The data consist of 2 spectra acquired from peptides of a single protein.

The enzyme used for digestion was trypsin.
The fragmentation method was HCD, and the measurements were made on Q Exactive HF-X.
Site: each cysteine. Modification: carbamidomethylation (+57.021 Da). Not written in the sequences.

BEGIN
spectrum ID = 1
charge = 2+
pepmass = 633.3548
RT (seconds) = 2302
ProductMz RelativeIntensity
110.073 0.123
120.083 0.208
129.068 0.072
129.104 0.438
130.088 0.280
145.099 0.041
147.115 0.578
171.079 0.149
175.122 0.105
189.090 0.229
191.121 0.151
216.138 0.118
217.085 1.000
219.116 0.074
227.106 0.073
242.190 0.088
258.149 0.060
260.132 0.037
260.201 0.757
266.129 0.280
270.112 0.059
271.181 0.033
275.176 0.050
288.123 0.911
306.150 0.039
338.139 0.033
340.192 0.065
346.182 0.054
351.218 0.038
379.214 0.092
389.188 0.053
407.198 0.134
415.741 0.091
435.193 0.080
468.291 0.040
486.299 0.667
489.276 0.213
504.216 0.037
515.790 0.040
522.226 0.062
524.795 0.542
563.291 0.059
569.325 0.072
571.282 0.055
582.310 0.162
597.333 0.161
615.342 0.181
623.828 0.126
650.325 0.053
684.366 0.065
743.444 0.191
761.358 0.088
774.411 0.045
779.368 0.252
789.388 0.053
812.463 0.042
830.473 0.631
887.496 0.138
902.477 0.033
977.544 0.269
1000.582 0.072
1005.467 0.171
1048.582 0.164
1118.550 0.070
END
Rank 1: AGHILEQLEQK
Conf.: firm
Annotation:
| m/z | ion |
|---|---|
| 110.073 | H immonium |
| 129.068 | b(2) |
| 129.104 | y(1)-H2O |
| 130.088 | y(1)-NH3 |
| 147.115 | y(1) |
| 258.149 | y(2)-NH3 |
| 266.129 | b(3) |
| 275.176 | y(2) |
| 351.218 | a(4) |
| 379.214 | b(4) |
| 569.325 | y(9)^2 |
| 774.411 | y(6) |
| 887.496 | y(7) |
| 1000.582 | y(8) |

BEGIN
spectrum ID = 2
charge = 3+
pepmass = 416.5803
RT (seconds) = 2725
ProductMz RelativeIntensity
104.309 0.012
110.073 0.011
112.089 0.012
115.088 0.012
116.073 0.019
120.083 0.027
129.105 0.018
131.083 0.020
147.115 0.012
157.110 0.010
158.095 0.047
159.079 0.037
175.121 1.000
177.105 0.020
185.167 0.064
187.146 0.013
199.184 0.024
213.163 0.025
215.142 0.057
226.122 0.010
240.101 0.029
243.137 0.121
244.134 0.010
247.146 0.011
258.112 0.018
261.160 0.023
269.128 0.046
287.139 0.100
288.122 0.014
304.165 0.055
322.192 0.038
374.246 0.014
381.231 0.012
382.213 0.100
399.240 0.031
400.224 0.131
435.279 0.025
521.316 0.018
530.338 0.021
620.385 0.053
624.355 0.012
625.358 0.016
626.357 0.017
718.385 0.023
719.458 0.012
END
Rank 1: LAHLPDALIER
Conf.: firm
Annotation:
| m/z | ion |
|---|---|
| 110.073 | H immonium |
| 112.089 | R-NH3 immonium |
| 157.110 | y(1)-H2O |
| 158.095 | y(1)-NH3 |
| 175.121 | y(1) |
| 215.142 | int IE-CO |
| 243.137 | int IE |
| 287.139 | y(2)-NH3 |
| 304.165 | y(2) |
| 322.192 | b(3) |
| 399.240 | y(3)-H2O |
| 400.224 | y(3)-NH3 |
| 435.279 | b(4) |
| 530.338 | y(4) |

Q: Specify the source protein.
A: DNA mismatch repair protein MutS (mutS, A0A1D2LYB1, Brochothrix thermosphacta).

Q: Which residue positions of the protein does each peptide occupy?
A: LAHLPDALIER (770-780), AGHILEQLEQK (781-791).

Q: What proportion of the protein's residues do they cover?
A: 22 of 882 residues, which is 2%.